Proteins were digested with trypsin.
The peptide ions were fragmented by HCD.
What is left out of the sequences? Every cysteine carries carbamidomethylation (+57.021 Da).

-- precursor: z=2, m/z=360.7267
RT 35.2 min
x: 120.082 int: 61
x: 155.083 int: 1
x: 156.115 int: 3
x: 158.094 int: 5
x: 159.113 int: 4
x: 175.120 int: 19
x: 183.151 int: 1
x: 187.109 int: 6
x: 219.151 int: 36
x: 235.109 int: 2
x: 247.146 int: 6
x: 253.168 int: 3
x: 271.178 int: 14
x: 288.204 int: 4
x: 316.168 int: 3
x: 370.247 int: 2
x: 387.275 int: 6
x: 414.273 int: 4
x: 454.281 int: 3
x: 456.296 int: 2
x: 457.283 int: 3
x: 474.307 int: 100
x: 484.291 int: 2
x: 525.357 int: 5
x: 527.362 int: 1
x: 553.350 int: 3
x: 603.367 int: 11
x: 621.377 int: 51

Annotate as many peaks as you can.
175.120 y1 +R, 288.204 y2 +L, 387.275 y3 +V, 474.307 y4 +S, 621.377 y5 +F, 247.146 b2 +VF, 158.094 y1-NH3, 271.178 y2-NH3, 370.247 y3-NH3, 456.296 y4-H2O, 457.283 y4-NH3, 603.367 y5-H2O, 316.168 b3-H2O, 219.151 a2, 159.113 int(SV-CO), 187.109 int(SV), 235.109 int(FS), 120.082 imm F

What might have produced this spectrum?
VFSVLR (0.99)

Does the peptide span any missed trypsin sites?
No, none.

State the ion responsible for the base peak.
Peak at m/z 474.307, assigned y4: the last 4 residues (SVLR), charge 1+.

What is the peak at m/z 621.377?
The ion y5 gives the peak at m/z 621.377; it corresponds to the last 5 residues (FSVLR), charge 1+.